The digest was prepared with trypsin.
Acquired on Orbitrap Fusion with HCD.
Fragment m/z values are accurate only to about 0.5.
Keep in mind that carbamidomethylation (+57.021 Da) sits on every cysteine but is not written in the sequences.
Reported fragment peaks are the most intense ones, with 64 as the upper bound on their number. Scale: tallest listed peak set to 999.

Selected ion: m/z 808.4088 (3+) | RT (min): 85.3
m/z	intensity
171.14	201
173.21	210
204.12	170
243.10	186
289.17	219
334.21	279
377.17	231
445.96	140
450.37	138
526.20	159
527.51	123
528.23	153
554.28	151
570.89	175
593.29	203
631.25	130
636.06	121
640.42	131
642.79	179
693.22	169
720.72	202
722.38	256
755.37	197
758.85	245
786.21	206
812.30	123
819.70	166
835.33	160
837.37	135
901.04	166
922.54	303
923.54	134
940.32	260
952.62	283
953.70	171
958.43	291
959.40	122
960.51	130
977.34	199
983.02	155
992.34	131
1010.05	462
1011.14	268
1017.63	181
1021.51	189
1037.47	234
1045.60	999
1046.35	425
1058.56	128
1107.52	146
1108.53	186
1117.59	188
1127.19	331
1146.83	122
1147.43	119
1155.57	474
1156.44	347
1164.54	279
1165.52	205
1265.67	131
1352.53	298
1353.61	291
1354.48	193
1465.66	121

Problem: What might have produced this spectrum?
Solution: LGYADSITHISTGGGASLEFLEGK
ID confidence: 0.99

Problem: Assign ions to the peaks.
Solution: 171.14 is b2 | 204.12 is y2 | 334.21 is b3 | 377.17 is a4 | 554.28 is y11 2+ | 593.29 is y5 | 722.38 is y6 | 835.33 is y7 | 922.54 is y8 | 923.54 is y8 isotope | 952.62 is y19 2+ | 958.43 is b9 | 959.40 is b9 isotope | 1010.05 is y20 2+ | 1045.60 is y21 2+ | 1107.52 is y11 | 1127.19 is y22 2+ | 1155.57 is y23 2+ | 1164.54 is y12 | 1165.52 is y12 isotope | 1265.67 is y13 | 1352.53 is y14 | 1353.61 is y14 isotope | 1465.66 is y15

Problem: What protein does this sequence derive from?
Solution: Phosphoglycerate kinase (pgk, D6GSK8), residues 362 to 385.